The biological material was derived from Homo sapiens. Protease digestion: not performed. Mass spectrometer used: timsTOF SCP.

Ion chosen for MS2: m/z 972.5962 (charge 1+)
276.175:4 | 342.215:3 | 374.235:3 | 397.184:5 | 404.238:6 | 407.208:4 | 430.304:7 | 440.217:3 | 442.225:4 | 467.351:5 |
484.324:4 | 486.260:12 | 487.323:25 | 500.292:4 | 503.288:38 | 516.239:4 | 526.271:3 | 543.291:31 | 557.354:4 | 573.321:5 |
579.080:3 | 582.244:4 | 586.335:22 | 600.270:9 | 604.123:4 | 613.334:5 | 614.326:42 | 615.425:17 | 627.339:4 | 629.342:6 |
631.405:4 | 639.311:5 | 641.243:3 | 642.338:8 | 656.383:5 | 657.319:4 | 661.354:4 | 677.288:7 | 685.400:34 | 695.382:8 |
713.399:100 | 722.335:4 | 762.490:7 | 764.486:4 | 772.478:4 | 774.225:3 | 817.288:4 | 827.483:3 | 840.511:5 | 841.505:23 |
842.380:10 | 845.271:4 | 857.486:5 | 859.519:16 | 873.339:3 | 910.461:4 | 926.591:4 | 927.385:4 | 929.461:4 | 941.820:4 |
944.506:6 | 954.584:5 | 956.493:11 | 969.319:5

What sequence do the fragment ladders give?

Precursor record: m/z 972.5962 | charge 1+ | neutral mass 971.589 Da.

Here is the y series, read from the C-terminus and starting from water plus a proton (19.018):
y? 430.304: +411.286 = an unassigned stretch
y? 487.323: +57.019 = G
y? 615.425: +128.102 = K
y? 762.490: +147.065 = F
Final y -> MH+: 210.11 = an unassigned stretch

b-ion ladder, read starting at the N-terminus, from a single proton (1.007):
b? 486.260: +485.253 = an unassigned stretch
b? 543.291: +57.031 = G
b? 614.326: +71.035 = A
b? 713.399: +99.073 = V
b? 841.505: +128.106 = K
How far from the last b ion to MH+ minus water? 113.08 = L/I

That gives [gap 210.11]FKGAVKL; these steps do not settle the rest. Each L may be isoleucine.

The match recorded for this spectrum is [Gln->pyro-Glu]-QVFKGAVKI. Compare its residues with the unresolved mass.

- [Gln->pyro-Glu]-QV: calculated 210.100, observed 210.11
Total: 971.580 Da calculated, 971.589 Da from the precursor.

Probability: 0.99
Assigned peaks: {"430.304": "y_4", "487.323": "y_5", "615.425": "y_6", "762.490": "y_7", "486.260": "b_4", "543.291": "b_5", "614.326": "b_6", "713.399": "b_7", "841.505": "b_8", "526.271": "b_5-NH3", "695.382": "b_7-H2O", "586.335": "a_6", "685.400": "a_7", "954.584": "precursor-H2O", "276.175": "int FK"}